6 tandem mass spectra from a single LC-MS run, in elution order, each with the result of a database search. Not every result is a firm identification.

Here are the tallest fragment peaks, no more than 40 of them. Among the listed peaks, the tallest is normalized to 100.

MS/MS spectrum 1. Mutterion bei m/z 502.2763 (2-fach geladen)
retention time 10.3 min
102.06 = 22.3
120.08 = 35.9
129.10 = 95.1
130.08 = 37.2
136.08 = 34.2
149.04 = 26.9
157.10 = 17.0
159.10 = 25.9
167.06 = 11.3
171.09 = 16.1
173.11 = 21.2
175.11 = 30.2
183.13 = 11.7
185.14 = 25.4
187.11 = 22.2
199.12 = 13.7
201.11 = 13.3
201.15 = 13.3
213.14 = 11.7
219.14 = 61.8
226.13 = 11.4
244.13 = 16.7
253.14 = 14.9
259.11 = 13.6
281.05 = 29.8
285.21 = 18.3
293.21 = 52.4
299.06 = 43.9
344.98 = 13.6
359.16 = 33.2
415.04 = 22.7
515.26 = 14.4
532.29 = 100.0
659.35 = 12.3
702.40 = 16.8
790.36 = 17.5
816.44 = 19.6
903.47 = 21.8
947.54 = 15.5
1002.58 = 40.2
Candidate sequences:
  VSNGLPPYR selected as M+1, probability 99%
Annotation: y4 = 532.29 | y6 = 702.40 | y7 = 816.44 | y8 = 903.47 | b2 = 187.11 | y4-NH3 = 515.26 | imm Y = 136.08

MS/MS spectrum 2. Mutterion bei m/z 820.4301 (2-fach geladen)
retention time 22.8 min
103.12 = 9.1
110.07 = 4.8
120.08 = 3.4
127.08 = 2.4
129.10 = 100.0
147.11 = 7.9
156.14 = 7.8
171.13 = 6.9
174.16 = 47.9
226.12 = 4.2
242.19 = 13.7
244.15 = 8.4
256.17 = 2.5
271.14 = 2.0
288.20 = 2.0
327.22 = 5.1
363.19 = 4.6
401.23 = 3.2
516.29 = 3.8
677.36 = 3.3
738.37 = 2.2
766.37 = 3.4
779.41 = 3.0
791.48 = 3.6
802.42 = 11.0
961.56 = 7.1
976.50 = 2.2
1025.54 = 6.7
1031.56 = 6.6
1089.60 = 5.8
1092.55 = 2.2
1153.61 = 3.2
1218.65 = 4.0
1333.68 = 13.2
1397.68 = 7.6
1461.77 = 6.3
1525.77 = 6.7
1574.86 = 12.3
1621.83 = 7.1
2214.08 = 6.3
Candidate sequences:
  LKDEQSM[Oxidation]YNLIIR selected as M+1, probability 90%
Annotation: y2 = 288.20 | y6 = 791.48 | y8 = 1025.54 | y9 = 1153.61 | y11 = 1397.68 | y12 = 1525.77 | b2 = 242.19 | y10-CH4SO = 1218.65 | y11-CH4SO = 1333.68 | y12-CH4SO = 1461.77

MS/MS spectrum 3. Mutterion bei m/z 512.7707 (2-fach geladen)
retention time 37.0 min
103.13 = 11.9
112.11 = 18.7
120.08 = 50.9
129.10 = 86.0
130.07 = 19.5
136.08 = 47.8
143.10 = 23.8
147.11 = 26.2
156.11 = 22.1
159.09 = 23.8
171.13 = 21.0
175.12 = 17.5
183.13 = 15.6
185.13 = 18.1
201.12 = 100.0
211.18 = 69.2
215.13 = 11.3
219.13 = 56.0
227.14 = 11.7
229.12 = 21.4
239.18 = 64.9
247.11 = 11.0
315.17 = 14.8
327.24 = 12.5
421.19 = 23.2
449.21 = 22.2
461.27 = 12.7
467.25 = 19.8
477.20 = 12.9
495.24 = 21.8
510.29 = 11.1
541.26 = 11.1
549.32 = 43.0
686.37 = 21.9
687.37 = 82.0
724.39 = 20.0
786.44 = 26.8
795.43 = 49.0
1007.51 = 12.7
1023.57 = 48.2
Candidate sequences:
  DLADVYSLK selected as M+1, probability 75%
  something unlisted, probability 25%
Annotation: y1 = 147.11 | y4 = 510.29 | y6 = 724.39 | y7 = 795.43 | b2 = 229.12 | y1-H2O = 129.10 | a2 = 201.12 | imm Y = 136.08

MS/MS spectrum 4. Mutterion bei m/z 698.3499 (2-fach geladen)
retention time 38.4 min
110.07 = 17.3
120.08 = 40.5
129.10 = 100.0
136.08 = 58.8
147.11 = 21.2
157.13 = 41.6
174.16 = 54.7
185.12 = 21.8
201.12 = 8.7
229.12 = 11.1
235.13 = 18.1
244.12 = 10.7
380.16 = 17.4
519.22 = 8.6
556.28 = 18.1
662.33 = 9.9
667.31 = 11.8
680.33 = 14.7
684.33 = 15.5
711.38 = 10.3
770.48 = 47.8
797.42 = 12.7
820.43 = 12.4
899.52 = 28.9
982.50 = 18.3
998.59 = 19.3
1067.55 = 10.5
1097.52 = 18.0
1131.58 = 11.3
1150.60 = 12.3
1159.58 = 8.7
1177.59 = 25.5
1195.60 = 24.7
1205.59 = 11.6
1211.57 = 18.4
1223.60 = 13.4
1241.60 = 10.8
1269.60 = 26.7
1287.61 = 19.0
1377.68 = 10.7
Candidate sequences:
  AINN[Deamidated]GQIQFFDK, probability 98%
Precursor error: +1.6 ppm
Annotation: y4 = 556.28 | y5 = 684.33 | y6 = 797.42 | y8 = 982.50 | y9 = 1097.52 | y10 = 1211.57 | y1-H2O = 129.10 | y5-NH3 = 667.31 | a2 = 157.13 | imm F = 120.08

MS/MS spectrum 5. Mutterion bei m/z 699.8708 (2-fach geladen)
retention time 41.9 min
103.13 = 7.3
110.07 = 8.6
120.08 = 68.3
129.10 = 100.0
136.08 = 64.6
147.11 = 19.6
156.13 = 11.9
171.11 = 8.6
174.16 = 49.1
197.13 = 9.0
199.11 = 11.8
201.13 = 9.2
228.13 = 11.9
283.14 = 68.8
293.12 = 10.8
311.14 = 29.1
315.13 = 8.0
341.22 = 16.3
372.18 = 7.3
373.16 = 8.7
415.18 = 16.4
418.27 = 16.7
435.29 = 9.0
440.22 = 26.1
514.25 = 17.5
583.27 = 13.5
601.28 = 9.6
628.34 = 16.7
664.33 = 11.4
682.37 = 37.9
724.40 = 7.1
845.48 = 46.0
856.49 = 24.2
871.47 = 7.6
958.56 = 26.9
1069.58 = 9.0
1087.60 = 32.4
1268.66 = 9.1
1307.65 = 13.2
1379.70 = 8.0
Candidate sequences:
  FYEIGEQISIAK selected as M+1, probability 90%
Annotation: y4 = 418.27 | y8 = 845.48 | y9 = 958.56 | y10 = 1087.60 | b2 = 311.14 | y1-H2O = 129.10 | y10-H2O = 1069.58 | a2 = 283.14 | internal-YE = 293.12 | internal-GEQ = 315.13 | imm F = 120.08 | imm Y = 136.08

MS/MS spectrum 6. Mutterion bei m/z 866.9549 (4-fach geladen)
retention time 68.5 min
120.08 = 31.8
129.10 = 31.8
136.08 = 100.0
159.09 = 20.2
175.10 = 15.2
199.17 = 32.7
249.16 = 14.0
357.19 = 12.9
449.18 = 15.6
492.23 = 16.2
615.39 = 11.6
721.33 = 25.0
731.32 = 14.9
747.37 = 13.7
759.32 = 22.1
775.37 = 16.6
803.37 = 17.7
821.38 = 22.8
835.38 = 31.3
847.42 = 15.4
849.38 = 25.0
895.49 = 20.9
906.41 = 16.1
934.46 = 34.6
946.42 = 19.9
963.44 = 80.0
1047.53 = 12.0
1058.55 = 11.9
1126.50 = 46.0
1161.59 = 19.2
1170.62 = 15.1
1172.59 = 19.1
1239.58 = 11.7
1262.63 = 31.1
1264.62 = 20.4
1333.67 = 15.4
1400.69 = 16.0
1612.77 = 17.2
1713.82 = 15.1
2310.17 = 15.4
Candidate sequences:
  LLSGTLTTFGYSGLNVVKPLYLYGANTQSEEK selected as M+1, probability 85%
  LLSGTLTTFGYSGLN[Deamidated]VVKPLYLYGANTQSEEK, probability 5%
Deamidation and a 13C precursor both add about 1 Da.
Annotation for the leading candidate: y4 = 492.23 | y6 = 721.33 | y7 = 835.38 | y8 = 906.41 | y9 = 963.44 | y10 = 1126.50 | y11 = 1239.58 | y14 = 1612.77 | y21 = 2310.17 | y9-NH3 = 946.42 | imm F = 120.08 | imm Y = 136.08

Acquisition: Proteins were proteolysed with trypsin.